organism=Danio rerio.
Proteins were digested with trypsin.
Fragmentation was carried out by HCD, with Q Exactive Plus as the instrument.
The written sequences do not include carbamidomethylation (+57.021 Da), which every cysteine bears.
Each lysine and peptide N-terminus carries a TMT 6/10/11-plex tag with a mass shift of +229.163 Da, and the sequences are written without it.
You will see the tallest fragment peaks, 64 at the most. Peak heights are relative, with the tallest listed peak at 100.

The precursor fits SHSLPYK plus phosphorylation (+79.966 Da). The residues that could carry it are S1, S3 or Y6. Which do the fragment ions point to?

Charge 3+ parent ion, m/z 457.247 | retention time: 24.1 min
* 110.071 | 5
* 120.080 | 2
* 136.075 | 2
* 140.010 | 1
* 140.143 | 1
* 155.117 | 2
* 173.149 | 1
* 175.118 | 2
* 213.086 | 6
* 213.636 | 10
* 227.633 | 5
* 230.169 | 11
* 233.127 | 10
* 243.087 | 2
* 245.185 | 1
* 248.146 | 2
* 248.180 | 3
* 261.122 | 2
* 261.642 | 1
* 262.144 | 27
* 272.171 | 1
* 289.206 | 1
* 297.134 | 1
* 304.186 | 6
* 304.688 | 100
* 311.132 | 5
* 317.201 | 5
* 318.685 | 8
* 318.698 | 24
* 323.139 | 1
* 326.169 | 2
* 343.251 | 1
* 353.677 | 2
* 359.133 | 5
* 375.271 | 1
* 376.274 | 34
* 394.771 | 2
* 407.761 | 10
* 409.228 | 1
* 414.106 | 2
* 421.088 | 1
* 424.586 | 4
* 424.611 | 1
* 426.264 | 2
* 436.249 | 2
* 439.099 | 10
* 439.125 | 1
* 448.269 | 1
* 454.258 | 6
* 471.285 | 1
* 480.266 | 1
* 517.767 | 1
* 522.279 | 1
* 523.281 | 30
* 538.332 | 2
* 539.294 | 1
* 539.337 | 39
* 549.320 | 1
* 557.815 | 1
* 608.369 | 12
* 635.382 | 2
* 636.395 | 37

S3 bears the modification, and the peptide is SHS(ph)LPYK. Compatible with b2^2 at 227.633, b1 at 317.201 and b2 at 454.258: S3. Not compatible: S1. Checked against y3^2 at 318.698, y2 at 539.337 and y3 at 636.395: S3 fits, no fit for Y6.

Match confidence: 99%
Fragment ions:
- 110.071: imm. H
- 136.075: imm. Y
- 227.633: b2^2
- 230.169: tag ion
- 233.127: internal PY-28
- 261.122: internal PY
- 262.144: b3-98^2
- 289.206: a1
- 311.132: b3^2
- 317.201: b1
- 318.685: b4-98^2
- 318.698: y3^2
- 376.274: y1
- 424.586: p-98^3
- 426.264: a2
- 436.249: b2-18
- 454.258: b2
- 523.281: b3-98
- 539.337: y2
- 636.395: y3